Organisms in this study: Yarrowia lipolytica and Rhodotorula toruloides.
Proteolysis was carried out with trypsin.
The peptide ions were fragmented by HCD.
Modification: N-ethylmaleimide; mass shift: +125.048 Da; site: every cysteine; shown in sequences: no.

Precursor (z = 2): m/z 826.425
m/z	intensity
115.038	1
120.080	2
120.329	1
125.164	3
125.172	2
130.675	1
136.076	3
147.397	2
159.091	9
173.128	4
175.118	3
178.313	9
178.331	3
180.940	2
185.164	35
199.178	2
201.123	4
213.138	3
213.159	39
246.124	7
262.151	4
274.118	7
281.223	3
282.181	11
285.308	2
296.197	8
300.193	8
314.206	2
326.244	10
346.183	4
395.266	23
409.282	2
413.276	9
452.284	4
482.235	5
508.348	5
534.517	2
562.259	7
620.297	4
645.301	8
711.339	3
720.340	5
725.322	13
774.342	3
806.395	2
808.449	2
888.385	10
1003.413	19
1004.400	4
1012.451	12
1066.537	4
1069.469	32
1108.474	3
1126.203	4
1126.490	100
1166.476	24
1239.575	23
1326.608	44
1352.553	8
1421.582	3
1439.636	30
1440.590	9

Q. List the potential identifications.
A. VLLSIGGWTYSENGR
Chance of being right: 99%

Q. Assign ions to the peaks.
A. y10 at 1126.490, y12 at 1326.608, b2 at 213.159, a2 at 185.164, y9 at 1069.469, y11 at 1239.575, b4-H2O at 395.266, y6 at 725.322, y8 at 1012.451, b3 at 326.244, b4 at 413.276, imm. W at 159.091, int. LLS-H2O at 296.197, y5 at 562.259, b5-H2O at 508.348, int. LS at 201.123, int. LS-CO at 173.128, y11++ at 620.297, y3 at 346.183, imm. Y at 136.076, y13-H2O++ at 711.339, y10-H2O at 1108.474, y1 at 175.118, int. LLS at 314.206
Apparently also in the isolation window: LVSWYDNEYGYSR, 2+, precursor 826.37. Ions: y2 at 262.151, b3 at 300.193, y4 at 482.235, y5 at 645.301, y6 at 774.342, y7 at 888.385, y8 at 1003.413, y9 at 1166.476, y10 at 1352.553